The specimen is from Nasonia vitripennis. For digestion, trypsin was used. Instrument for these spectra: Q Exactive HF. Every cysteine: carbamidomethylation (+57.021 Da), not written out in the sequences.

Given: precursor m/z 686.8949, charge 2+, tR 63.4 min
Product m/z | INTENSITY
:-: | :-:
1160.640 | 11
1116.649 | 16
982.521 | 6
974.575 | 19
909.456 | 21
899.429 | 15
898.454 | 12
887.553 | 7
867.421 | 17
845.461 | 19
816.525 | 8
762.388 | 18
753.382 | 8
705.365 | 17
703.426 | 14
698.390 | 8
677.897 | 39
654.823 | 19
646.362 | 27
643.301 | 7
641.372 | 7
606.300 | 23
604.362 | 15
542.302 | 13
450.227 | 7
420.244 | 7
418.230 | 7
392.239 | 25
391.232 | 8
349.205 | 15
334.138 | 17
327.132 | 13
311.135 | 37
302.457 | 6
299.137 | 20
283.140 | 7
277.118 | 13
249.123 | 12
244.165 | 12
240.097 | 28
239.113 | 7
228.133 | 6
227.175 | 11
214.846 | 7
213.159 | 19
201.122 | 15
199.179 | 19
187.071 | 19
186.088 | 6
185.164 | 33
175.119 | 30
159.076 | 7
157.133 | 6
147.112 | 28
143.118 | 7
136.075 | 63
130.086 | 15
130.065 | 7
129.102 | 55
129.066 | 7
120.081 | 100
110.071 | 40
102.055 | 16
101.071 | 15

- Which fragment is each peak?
  147.112,y1+
349.205,y3+
420.244,y4+
604.362,y6+
703.426,y7+
816.525,y8+
887.553,y9+
974.575,y10+
1116.649,y12+
129.102,y1-H2O+
130.086,y1-NH3+
239.113,b2-H2O+
240.097,b2-NH3+
311.135,b3-NH3+
101.071,a1+
677.897,parent-H2O++

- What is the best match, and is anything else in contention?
  QQAASALVALATTK (confident)

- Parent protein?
  Uncharacterized protein (A0A7M7LJE6), residues 863 to 876.

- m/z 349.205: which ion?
  m/z: 349.205 | Ion: y3+ | Description: the last 3 residues (TTK), charge 1+